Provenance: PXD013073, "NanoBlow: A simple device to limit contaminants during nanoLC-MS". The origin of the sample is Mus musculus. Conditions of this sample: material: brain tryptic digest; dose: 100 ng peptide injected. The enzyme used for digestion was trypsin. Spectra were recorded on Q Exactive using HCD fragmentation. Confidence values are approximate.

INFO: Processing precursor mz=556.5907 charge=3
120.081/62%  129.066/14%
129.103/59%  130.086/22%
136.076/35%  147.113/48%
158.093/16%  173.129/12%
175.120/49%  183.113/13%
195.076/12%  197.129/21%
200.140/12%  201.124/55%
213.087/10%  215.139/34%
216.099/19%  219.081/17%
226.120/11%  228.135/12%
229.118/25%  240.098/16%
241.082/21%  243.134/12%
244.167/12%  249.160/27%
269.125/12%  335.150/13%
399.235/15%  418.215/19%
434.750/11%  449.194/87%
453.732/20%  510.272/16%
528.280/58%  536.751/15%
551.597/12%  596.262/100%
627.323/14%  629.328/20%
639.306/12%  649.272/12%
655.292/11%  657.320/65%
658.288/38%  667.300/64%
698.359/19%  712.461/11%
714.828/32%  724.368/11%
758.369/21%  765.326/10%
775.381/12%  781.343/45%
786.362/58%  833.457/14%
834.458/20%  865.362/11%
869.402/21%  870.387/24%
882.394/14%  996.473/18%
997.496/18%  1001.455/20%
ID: RELEEETNAFNC[+57.0215]R - firm
Modifications: carbamidomethylation on C12 | Elemental formula: C67H106N22O26S | Precursor error: +8.0 ppm | Share of listed intensity explained: 54% | Bonds covered: 10 of 12 | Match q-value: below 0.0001 | Protein's organism: Mus musculus | Residues the ladder does not order: R1-L3
Peak labels:
120.081,F immonium
158.093,y(1)-NH3
175.120,y(1)
215.139,internal EL-CO
216.099,internal TN
243.134,internal EL
269.125,b(2)-NH3
335.150,y(2)
399.235,b(3)
449.194,y(3)
510.272,b(4)-H2O
528.280,b(4)
536.751,b(9)++
596.262,y(4)
629.328,a(5)
639.306,b(5)-H2O
657.320,b(5)
667.300,y(5)
758.369,a(6)
781.343,y(6)
786.362,b(6)
865.362,y(7)-NH3
869.402,b(7)-H2O
870.387,b(7)-NH3
882.394,y(7)
1001.455,b(8)